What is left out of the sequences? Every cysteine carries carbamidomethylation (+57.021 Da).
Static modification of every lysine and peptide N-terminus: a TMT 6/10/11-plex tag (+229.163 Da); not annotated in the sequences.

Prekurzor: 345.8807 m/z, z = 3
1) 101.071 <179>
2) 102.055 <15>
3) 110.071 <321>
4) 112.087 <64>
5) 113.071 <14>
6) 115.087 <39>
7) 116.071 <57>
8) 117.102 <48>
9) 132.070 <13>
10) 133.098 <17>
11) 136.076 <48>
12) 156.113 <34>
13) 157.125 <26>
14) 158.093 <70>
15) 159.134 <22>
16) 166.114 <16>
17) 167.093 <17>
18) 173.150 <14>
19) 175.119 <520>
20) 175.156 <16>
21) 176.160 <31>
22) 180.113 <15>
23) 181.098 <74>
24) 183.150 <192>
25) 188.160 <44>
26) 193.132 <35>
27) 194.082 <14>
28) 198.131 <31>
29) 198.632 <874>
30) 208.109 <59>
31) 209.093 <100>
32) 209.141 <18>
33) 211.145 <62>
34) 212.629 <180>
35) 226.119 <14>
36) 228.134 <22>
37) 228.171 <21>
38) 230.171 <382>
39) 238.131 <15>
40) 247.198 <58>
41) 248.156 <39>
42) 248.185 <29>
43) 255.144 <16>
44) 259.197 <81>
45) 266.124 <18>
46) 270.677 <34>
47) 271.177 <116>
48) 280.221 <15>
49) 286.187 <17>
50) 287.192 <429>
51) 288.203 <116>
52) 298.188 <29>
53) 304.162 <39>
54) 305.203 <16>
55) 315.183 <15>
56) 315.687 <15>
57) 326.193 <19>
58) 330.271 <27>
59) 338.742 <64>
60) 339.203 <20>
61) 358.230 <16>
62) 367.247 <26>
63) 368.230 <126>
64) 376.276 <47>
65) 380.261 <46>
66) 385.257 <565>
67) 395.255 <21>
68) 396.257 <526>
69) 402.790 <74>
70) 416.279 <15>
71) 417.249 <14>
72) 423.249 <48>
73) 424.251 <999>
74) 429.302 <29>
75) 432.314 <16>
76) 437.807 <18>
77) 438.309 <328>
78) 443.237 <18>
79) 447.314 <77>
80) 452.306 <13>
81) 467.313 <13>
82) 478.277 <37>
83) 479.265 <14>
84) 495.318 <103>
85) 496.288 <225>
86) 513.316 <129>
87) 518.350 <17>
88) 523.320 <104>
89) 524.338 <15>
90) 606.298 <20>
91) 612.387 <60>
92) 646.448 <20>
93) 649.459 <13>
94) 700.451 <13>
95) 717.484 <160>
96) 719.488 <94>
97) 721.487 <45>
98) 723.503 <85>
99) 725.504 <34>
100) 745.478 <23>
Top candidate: GHVQPIR (almost certain)
Modified residues: only the fixed ones
Elemental formula: C43[13C]4H79N14[15N]O11
Theoretical neutral mass: 1034.6188 Da
Precursor mass error: +1.4 ppm
Explained intensity: 61%
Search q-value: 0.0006
Source protein: Small ribosomal subunit protein eS26 (Rps26, P62855)
Protein's organism: Mus musculus
Order not shown by the fragments: none
Peak identities: 101.07 -> imm. Q | 110.07 -> imm. H | 112.09 -> imm. R-NH3 | 158.09 -> y1-NH3 | 175.12 -> y1 | 183.15 -> internal PI-CO | 193.13 -> y3^2+ | 211.15 -> internal PI | 212.63 -> b2^2+ | 226.12 -> internal QP | 228.13 -> internal VQ | 230.17 -> cleaved tag | 259.20 -> a1 | 271.18 -> y2-NH3 | 287.19 -> b1 | 288.20 -> y2 | 326.19 -> b4^2+ | 339.20 -> internal QPI | 367.25 -> y3-H2O | 368.23 -> y3-NH3 | 385.26 -> y3 | 396.26 -> a2 | 424.25 -> b2 | 496.29 -> y4-NH3 | 513.32 -> y4 | 523.32 -> b3 | 612.39 -> y5

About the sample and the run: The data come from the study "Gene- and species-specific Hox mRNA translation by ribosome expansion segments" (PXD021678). The specimen is from Mus musculus. Proteolytic enzyme: trypsin. Run on LTQ Orbitrap Elite, fragmented with HCD.